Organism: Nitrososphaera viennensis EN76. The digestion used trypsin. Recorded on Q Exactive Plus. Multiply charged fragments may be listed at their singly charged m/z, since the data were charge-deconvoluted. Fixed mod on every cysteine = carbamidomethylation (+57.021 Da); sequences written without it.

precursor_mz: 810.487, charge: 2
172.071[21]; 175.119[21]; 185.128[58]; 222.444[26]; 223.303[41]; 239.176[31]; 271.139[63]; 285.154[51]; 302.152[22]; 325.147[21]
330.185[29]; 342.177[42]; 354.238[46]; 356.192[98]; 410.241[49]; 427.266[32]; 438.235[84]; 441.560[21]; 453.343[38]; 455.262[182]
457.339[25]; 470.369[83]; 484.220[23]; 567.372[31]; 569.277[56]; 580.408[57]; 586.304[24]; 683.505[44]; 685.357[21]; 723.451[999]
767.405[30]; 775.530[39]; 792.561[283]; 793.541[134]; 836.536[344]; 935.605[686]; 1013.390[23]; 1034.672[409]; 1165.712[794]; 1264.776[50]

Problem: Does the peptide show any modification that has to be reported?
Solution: Modifications to report: none.

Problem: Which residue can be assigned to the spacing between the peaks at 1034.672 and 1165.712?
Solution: For a gap of 131.040, the match is methionine (M), with residue mass 131.040.

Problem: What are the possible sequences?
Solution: ALGNVMVVIPPLAIGR
Confidence: almost certain, 99%

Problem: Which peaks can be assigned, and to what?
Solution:
internal-GN	172.071
y1+	175.119
b2+	185.128
internal-GNV	271.139
internal-LGN	285.154
internal-VMV	330.185
b4+	356.192
a5+	427.266
b5-NH3+	438.235
b5+	455.262
b6-NH3+	569.277
b6+	586.304
y7+	723.451
b8-NH3+	767.405
y8+	836.536
y9+	935.605
y10+	1034.672
y11+	1165.712
y12+	1264.776

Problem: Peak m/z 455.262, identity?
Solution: The ion b5+ gives the peak at m/z 455.262; it corresponds to the first 5 residues (ALGNV), charge 1+.